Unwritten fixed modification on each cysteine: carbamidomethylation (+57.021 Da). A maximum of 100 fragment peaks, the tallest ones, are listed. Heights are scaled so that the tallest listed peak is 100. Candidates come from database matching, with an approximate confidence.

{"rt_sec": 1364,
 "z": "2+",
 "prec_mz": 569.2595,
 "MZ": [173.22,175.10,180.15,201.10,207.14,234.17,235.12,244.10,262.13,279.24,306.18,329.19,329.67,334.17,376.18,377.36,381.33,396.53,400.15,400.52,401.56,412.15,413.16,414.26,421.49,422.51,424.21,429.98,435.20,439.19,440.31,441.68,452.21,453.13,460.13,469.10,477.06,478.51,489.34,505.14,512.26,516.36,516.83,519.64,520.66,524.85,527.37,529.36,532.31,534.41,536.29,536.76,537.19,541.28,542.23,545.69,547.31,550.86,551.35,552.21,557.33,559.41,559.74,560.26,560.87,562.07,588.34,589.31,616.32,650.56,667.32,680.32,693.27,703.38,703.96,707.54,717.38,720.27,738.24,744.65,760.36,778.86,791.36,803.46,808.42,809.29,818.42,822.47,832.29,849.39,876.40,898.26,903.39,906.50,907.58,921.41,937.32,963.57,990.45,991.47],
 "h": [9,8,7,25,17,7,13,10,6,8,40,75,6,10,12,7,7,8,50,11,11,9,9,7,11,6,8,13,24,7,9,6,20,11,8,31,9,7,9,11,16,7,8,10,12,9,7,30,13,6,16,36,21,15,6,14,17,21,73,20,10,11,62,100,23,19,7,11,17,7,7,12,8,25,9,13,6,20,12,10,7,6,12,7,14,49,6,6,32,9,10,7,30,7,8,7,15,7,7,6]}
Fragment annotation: [(175.10, "y1 +R"), (329.19, "y3 +PG"), (400.15, "y4 +A"), (529.36, "y5 +E"), (616.32, "y6 +S"), (703.38, "y7 +S"), (832.29, "y8 +E"), (903.39, "y9 +A"), (452.21, "y9^2"), (235.12, "b2 +AY"), (306.18, "b3 +A"), (435.20, "b4 +E"), (738.24, "b7 +SSE"), (809.29, "b8 +A"), (906.50, "b9 +P"), (512.26, "y5-17"), (720.27, "b7-18"), (791.36, "b8-18"), (207.14, "a2"), (560.26, "precursor-18^2")]
Top hit: AYAESSEAPGR
Confidence: very high
PTMs: none
Molecular formula: C47H72N14O19
Mass error: -4.7 ppm
Backbone bonds with an ion: 9 of 10
Protein's organism: Prymnesium parvum
Neutral mass: 1136.504 Da
Order not shown by the fragments: A1-Y2

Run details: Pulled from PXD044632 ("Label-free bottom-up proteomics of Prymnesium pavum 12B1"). Origin (species): Prymnesium parvum. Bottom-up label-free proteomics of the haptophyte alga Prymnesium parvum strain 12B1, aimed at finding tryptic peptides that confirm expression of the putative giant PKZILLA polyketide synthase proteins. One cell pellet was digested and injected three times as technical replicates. Sample conditions: strain: 12B1; material: lyophilized cell pellet; extract: tryptic peptides (urea/SDS lysate). Protease: trypsin. MS/MS on Orbitrap Fusion, fragmentation by CID. Fragment tolerance: 0.5 m/z.